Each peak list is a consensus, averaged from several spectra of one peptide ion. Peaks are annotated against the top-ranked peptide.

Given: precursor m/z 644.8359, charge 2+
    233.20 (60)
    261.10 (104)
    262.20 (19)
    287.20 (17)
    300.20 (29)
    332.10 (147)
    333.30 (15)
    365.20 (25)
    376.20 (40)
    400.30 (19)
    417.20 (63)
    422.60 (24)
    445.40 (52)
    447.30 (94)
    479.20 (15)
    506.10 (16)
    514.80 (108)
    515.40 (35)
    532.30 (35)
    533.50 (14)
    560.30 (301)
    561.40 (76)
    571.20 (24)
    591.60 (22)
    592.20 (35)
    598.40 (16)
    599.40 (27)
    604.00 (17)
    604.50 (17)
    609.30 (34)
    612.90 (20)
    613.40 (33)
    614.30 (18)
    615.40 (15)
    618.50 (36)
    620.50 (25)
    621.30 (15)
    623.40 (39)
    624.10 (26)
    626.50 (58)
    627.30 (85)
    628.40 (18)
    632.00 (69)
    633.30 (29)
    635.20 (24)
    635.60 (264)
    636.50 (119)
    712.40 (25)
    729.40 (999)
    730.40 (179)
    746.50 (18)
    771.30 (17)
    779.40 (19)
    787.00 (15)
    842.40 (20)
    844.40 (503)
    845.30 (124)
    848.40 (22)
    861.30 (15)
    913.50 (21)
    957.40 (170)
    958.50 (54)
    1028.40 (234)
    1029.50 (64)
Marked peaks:
- y7, 729.40
- y8, 844.40
- b5, 560.30
- precursor-H2O++, 635.60
- y10, 1028.40
- y7 isotope, 730.40
- y9, 957.40
- b3, 332.10
- y8 isotope, 845.30
- y10++, 514.80
- b2, 261.10
- y4, 447.30
- y10 isotope, 1029.50
- a4, 417.20
- a2, 233.20
- y9 isotope, 958.50
- b4, 445.40
- y3, 376.20
- a5, 532.30
- y7++, 365.20
- y7-NH3, 712.40
- b9, 913.50
- b8, 842.40
Candidates, best first: {"FLALDPANANSR": "confident"}
Modifications: none
Molecular formula: C56H89N17O18
Theoretical neutral mass: 1287.6571 Da
Intensity explained: 75%
Bonds covered: 6 of 11
Protein's organism: Schizosaccharomyces pombe

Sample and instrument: The sample derives from Schizosaccharomyces pombe. Method used for fragmentation: CID. Fragments were measured at unit resolution, so match them within 0.5 m/z.